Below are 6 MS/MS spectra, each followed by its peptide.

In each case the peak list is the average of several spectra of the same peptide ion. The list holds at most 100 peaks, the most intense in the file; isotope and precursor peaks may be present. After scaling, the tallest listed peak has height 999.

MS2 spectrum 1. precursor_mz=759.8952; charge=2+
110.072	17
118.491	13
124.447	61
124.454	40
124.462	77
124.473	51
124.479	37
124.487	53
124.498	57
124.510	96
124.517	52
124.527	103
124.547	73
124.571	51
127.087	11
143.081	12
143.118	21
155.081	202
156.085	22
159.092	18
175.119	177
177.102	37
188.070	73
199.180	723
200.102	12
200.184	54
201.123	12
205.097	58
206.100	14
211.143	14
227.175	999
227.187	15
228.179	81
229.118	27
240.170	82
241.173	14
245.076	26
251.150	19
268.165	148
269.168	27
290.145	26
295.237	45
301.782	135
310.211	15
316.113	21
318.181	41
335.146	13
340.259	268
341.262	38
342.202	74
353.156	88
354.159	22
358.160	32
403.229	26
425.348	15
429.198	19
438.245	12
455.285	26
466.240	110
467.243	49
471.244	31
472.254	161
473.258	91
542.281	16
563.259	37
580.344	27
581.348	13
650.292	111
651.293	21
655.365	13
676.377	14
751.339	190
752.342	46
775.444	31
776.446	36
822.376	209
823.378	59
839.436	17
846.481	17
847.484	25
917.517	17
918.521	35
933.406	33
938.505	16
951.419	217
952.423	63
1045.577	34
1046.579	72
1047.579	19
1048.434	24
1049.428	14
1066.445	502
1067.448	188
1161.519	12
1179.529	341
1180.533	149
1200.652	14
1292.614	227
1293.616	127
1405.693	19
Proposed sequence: ILLLDEATSC(cam)LDR (confidence 0.99)
Peak assignments: y1 175.12 | y2 290.15 | y3 403.23 | y4 563.26 | y5 650.29 | y6 751.34 | y7 822.38 | y8 951.42 | y9 1066.45 | y10 1179.53 | y11 1292.61 | y12 1405.69 | b2 227.18 | b3 340.26 | y8-H2O 933.41 | y9-H2O 1048.43 | y10-H2O 1161.52 | a2 199.18 | LD-CO internal 201.12 | LD internal 229.12 | DE internal 245.08 | DEA internal 316.11 | LLD internal 342.20 | LDE internal 358.16 | LDEA internal 429.20 | LLLD internal 455.29 | LLDE internal 471.24 | a2+i 200.18 | b2+i 228.18 | b3+i 341.26 | y5+i 651.29 | y6+i 752.34 | y7+i 823.38 | y8+i 952.42 | y9-H2O+i 1049.43 | y9+i 1067.45 | y10+i 1180.53 | y11+i 1293.62

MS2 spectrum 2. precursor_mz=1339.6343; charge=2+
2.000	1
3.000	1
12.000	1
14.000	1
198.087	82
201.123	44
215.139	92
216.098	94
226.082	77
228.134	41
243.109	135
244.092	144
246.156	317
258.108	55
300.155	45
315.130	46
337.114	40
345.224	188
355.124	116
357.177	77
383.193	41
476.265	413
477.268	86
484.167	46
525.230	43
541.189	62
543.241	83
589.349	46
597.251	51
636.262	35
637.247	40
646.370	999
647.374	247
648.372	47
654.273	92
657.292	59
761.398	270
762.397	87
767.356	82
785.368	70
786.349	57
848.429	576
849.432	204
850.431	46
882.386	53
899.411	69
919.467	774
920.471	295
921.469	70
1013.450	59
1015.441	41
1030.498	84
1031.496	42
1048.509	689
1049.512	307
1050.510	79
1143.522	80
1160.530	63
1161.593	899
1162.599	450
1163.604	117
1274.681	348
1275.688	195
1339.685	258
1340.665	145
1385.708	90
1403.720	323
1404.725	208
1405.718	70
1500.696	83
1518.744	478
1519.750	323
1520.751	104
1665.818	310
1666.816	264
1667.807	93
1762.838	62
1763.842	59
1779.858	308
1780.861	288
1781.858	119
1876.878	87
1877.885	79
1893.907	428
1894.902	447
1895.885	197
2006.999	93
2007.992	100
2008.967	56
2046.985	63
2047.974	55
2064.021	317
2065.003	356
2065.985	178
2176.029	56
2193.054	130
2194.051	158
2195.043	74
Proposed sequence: IEN(deam)QEGLNNFDEILEASDGIMVAR (confidence 0.95)
Peak assignments: y2 246.16 | y3 345.22 | y4 476.27 | y5 589.35 | y6 646.37 | y7 761.40 | y8 848.43 | y9 919.47 | y10 1048.51 | y11 1161.59 | y12 1274.68 | y13 1403.72 | y14 1518.74 | y15 1665.82 | y16 1779.86 | y17 1893.91 | y18 2007.00 | y19 2064.02 | y20 2193.05 | b7 785.37 | b8 899.41 | b9 1013.45 | b10 1160.53 | y10-H2O 1030.50 | y13-H2O 1385.71 | y16-NH3 1762.84 | y17-NH3 1876.88 | y19-NH3 2046.99 | y20-NH3 2176.03 | b5-H2O 597.25 | b6-H2O 654.27 | b7-H2O 767.36 | b8-NH3 882.39 | a2 215.14 | N(deam)Q-CO internal 216.10 | LN internal 228.13 | N(deam)Q internal 244.09 | QE internal 258.11 | EGL internal 300.16 | QEG internal 315.13 | y4+i 477.27 | y6+i 647.37 | y6+2i 648.37 | y7+i 762.40 | y8+i 849.43 | y8+2i 850.43 | y9+i 920.47 | y9+2i 921.47 | y10-H2O+i 1031.50 | y10+i 1049.51 | y10+2i 1050.51 | y11+i 1162.60 | y11+2i 1163.60 | y12+i 1275.69 | y13+i 1404.73 | y13+2i 1405.72 | y14+i 1519.75 | y14+2i 1520.75 | y15+i 1666.82 | y15+2i 1667.81 | y16-NH3+i 1763.84 | y16+i 1780.86 | y16+2i 1781.86 | y17-NH3+i 1877.89 | y17+i 1894.90 | y17+2i 1895.89 | y18+i 2007.99 | y18+2i 2008.97 | y19-NH3+i 2047.97 | y19+i 2065.00 | y19+2i 2065.99 | y20+i 2194.05 | y20+2i 2195.04

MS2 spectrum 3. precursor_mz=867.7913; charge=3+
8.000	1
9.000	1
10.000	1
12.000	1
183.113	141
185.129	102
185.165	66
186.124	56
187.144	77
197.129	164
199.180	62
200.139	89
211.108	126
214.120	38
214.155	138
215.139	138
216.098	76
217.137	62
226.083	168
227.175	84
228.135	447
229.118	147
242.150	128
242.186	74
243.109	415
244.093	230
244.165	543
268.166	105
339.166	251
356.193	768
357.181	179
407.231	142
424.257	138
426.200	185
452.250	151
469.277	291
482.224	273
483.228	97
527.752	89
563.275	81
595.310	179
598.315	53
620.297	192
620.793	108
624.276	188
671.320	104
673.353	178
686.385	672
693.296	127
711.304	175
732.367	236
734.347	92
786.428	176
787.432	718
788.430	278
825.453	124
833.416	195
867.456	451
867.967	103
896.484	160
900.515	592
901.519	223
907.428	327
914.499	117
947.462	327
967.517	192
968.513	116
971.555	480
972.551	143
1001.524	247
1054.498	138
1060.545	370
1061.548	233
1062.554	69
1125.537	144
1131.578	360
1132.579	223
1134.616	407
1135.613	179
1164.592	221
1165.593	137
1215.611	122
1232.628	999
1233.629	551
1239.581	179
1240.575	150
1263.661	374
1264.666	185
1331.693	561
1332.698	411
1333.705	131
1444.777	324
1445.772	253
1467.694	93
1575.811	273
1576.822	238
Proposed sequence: INQLLN(deam)ESLMLVTALNTHIGYDK (confidence 0.99)
Peak assignments: y4 482.22 | y5 595.31 | y6 732.37 | y7 833.42 | y8 947.46 | y9 1060.55 | y10 1131.58 | y11 1232.63 | y12 1331.69 | y13 1444.78 | y14 1575.81 | b2 228.14 | b3 356.19 | b4 469.28 | y11-NH3 1215.61 | b2-NH3 211.11 | b3-NH3 339.17 | b4-NH3 452.25 | a2 200.14 | y4+i 483.23 | y9+i 1061.55 | y9+2i 1062.55 | y10+i 1132.58 | y11+i 1233.63 | y12+i 1332.70 | y12+2i 1333.71 | y13+i 1445.77 | y14+i 1576.82

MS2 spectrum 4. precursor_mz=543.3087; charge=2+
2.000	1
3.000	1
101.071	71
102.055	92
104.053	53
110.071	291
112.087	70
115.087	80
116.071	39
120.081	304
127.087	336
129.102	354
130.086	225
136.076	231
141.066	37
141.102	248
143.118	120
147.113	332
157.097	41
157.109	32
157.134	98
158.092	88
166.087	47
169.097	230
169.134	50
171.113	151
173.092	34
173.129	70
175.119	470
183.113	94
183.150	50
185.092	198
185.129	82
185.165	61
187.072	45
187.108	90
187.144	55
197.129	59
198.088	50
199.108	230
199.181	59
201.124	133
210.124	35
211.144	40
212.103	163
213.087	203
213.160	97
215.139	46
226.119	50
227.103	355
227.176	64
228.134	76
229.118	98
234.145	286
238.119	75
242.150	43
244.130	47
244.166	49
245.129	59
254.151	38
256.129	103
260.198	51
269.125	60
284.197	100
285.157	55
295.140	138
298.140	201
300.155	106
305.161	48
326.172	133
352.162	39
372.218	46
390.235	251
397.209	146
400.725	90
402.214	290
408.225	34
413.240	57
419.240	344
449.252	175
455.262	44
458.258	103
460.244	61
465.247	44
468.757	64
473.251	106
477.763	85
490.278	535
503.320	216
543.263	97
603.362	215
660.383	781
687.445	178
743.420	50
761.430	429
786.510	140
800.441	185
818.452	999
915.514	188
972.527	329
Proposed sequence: IGPGTGIAPFR (confidence 0.99)
Peak assignments: y1 175.12 | y3 419.24 | y4 490.28 | y5 603.36 | y6 660.38 | y7 761.43 | y8 818.45 | y9 915.51 | y9^2 458.26 | y10 972.53 | b2 171.11 | y1-H2O 157.11 | y1-NH3 158.09 | y2-NH3 305.16 | y3-NH3 402.21 | y4-NH3 473.25 | y7-H2O 743.42 | y7-H2O^2 372.22 | y8-H2O 800.44 | y8-H2O^2 400.73 | y9-H2O^2 449.25 | y10-H2O^2 477.76 | b5-H2O 408.23 | b6-H2O 465.25 | a2 143.12 | AP-CO internal 141.10 | IA-CO internal 157.13 | AP internal 169.10 | IA internal 185.13 | GPG internal 212.10 | PGT-H2O internal 238.12 | GIA internal 242.15 | PF internal 245.13 | PGT internal 256.13 | R-NH3 immonium 112.09 | F immonium 120.08

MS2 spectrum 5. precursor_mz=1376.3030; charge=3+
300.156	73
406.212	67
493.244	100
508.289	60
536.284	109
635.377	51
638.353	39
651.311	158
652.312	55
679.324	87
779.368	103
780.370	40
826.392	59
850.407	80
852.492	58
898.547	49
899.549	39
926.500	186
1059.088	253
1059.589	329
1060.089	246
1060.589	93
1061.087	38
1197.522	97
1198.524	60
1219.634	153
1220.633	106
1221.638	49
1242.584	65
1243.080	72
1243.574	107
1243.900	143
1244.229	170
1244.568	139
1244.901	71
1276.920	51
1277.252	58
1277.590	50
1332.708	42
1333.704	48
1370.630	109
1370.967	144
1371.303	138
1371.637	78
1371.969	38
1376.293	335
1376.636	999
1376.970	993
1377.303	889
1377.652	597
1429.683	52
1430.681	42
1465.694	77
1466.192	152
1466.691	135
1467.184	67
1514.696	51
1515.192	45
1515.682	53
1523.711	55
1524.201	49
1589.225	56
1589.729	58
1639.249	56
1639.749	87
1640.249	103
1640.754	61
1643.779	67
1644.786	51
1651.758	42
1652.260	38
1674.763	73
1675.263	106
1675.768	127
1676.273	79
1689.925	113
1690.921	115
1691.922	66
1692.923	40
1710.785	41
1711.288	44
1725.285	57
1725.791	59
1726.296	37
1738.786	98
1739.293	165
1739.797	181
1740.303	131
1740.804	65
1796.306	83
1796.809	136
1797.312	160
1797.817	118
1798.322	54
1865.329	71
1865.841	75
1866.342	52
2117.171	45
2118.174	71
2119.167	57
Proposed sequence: IGEVHDGAATMDWMEQEQERGITITSAATTAFWSGMAK (confidence 0.99)
Peak assignments: y4 406.21 | y5 493.24 | y6 679.32 | y7 826.39 | y14 1429.68 | y26^2 1465.69 | y29^2 1639.25 | y30^2 1674.76 | y32^2 1738.79 | y33^2 1796.31 | b3 300.16 | b5 536.28 | b6 651.31 | b8 779.37 | b9 850.41 | b12 1197.52 | a5 508.29 | p-NH3^3 1370.63 | p^3 1376.29 | b6+i 652.31 | b8+i 780.37 | b12+i 1198.52 | p-NH3^3+i 1370.97 | p-NH3^3+2i 1371.30 | p-NH3^3+3i 1371.64 | p^3+i 1376.64 | p^3+2i 1376.97 | p^3+3i 1377.30 | y14+i 1430.68 | y26^2+i 1466.19 | y26^2+2i 1466.69 | y26^2+3i 1467.18 | y29^2+i 1639.75 | y29^2+2i 1640.25 | y29^2+3i 1640.75 | y30^2+i 1675.26 | y30^2+2i 1675.77 | y30^2+3i 1676.27 | y32^2+i 1739.29 | y32^2+2i 1739.80 | y32^2+3i 1740.30 | y33^2+i 1796.81 | y33^2+2i 1797.31 | y33^2+3i 1797.82

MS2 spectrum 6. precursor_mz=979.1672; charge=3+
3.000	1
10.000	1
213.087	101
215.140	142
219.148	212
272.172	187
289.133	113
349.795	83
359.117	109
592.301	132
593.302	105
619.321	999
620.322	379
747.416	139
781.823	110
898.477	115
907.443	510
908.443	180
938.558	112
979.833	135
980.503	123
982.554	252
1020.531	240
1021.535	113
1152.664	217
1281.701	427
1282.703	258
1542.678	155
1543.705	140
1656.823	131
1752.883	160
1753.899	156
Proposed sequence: IEEIDRLLGLEIGADDYIC(cam)KPYSPR (confidence 0.90)
Peak assignments: y2 272.17 | y5 619.32 | y6 747.42 | y7 907.44 | y8 1020.53 | y9^2 592.30 | b8 982.55 | b10 1152.66 | b11 1281.70 | a2 215.14 | C(cam)K internal 289.13 | GADD internal 359.12 | y5+i 620.32 | y7+i 908.44 | y8+i 1021.54 | b11+i 1282.70

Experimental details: Organism of origin: Escherichia coli. Precursor fragmentation: HCD.